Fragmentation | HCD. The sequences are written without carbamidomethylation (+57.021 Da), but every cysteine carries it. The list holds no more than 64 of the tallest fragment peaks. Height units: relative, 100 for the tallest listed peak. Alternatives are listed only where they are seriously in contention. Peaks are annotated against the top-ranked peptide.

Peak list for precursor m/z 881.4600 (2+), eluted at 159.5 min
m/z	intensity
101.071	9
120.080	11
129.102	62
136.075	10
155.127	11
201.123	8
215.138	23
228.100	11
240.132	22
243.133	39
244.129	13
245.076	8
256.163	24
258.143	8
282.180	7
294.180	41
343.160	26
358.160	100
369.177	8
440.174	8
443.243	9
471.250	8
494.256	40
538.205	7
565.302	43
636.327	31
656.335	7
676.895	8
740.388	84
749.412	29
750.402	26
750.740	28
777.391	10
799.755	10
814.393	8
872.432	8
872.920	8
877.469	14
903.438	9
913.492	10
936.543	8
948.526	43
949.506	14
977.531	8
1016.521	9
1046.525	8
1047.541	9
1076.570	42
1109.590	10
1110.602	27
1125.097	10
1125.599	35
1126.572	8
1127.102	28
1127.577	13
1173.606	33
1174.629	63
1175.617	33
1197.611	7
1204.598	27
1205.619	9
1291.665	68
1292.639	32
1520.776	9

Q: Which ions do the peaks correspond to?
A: [(294.180, "y2"), (494.256, "y4"), (565.302, "y5"), (636.327, "y6"), (749.412, "y7"), (877.469, "y8"), (948.526, "y9"), (1076.570, "y10"), (1291.665, "y12"), (243.133, "b2"), (358.160, "b3"), (471.250, "b4"), (814.393, "b7"), (1126.572, "b10"), (1197.611, "b11"), (215.138, "a2"), (256.163, "int(LAA)"), (343.160, "int(AAAE)"), (101.071, "immonium Q"), (120.080, "immonium F")]

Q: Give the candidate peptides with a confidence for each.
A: IEDLSQQAQLAAAEKF (confidence 0.90)

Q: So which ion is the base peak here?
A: The peak at m/z 358.160 is assigned to b3, which represents the first 3 residues (IED), charge 1+.

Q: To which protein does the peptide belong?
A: Nascent polypeptide-associated complex subunit alpha (NACA, Q13765), residues 128 to 143.

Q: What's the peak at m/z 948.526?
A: The peak at m/z 948.526 comes from y9, that is, the last 9 residues (AQLAAAEKF), charge 1+.